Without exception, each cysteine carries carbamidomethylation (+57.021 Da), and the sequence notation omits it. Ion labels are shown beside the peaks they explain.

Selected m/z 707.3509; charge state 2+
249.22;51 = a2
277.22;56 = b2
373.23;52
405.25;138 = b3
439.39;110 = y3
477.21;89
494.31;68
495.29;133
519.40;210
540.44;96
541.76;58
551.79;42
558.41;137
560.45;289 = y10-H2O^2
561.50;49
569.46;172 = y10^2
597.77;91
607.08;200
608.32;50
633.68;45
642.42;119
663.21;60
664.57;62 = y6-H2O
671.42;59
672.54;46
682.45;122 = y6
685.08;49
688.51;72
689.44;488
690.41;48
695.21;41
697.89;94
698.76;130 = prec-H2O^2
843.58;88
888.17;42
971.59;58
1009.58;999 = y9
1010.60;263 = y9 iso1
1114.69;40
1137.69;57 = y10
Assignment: LYQPTEGSVTYR (prob. 90%)
Chemical formula: C63H96N16O21
Monoisotopic mass: 1412.6936 Da
Mass error: -4.5 ppm
Bond coverage: 4 of 11
Protein match: Putative oligopeptide transport ATP-binding protein YkfD (ykfD, C0SP98)
Precursor neutral mass: 1412.687 Da

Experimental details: The sample material stems from Bacillus subtilis subsp. subtilis str. 168. Experimental condition: strain: 168 trp+; material: cells (intracellular proteins); extract: Arg-C digest; method: LTQ Orbitrap Elite, CID. Fragmentation was done with CID. The fragment scans are low resolution (about ±0.5 m/z).